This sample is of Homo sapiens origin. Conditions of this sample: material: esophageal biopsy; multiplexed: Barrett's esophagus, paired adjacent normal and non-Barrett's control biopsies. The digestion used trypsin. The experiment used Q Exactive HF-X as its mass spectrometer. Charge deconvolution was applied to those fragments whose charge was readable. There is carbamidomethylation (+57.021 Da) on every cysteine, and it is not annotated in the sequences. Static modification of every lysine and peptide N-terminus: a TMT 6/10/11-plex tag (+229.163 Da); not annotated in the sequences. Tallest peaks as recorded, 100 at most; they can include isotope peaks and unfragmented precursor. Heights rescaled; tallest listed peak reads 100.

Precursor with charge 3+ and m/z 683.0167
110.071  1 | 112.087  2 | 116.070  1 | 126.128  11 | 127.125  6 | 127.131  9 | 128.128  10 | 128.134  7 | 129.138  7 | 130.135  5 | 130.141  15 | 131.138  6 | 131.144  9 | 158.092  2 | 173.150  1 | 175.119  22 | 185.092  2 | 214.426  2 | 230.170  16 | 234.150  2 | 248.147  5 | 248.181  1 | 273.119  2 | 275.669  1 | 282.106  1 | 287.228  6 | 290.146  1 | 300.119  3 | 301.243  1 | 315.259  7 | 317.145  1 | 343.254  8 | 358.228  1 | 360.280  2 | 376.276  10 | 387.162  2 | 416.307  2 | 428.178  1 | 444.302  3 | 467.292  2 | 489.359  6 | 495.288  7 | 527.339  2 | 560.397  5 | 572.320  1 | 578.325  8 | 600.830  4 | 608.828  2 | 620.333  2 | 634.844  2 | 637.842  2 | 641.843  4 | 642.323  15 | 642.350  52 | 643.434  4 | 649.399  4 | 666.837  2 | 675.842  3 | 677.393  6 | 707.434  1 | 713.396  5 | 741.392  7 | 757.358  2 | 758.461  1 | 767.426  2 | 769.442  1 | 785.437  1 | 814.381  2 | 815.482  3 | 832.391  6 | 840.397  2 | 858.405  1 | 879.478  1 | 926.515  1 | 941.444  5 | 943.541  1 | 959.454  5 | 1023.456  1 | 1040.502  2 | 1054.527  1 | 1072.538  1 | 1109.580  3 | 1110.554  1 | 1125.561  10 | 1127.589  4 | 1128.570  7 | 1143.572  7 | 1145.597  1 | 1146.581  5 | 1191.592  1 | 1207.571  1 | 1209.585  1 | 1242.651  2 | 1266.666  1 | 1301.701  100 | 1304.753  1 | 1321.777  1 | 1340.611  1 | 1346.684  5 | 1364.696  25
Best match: AGHM(ox)VPSDQGDM(ox)ALK - fairly high
Mods: oxidation on M4 and oxidation on M12
Molecular formula: C80[13C]8H145N21[15N]2O28S2
Monoisotopic mass: 2046.0280 Da
Precursor mass error: +0.1 ppm
Cleavages seen: 10 of 14
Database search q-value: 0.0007
From protein: Retinoid-inducible serine carboxypeptidase (SCPEP1, Q9HB40)
Peak identities: 110.07 = immonium H, 126.13 = tag reporter, 127.13 = tag reporter, 127.13 = tag reporter, 128.13 = tag reporter, 128.13 = tag reporter, 129.14 = tag reporter, 130.14 = tag reporter, 130.14 = tag reporter, 131.14 = tag reporter, 131.14 = tag reporter, 230.17 = whole tag, 248.15 = b3++, 358.23 = b2, 376.28 = y1, 467.29 = a3, 489.36 = y2, 495.29 = b3, 560.40 = y3, 578.33 = b4-CH4SO, 642.32 = b4, 643.43 = y4-CH4SO, 677.39 = b5-CH4SO, 707.43 = y4, 713.40 = a5, 741.39 = b5, 758.46 = y5-CH4SO, 815.48 = y6-CH4SO, 879.48 = y6, 943.54 = y7-CH4SO, 1040.50 = b8, 1145.60 = y9-CH4SO, 1191.59 = y9-H2O, 1207.57 = b10-H2O, 1242.65 = y10-CH4SO, 1340.61 = b11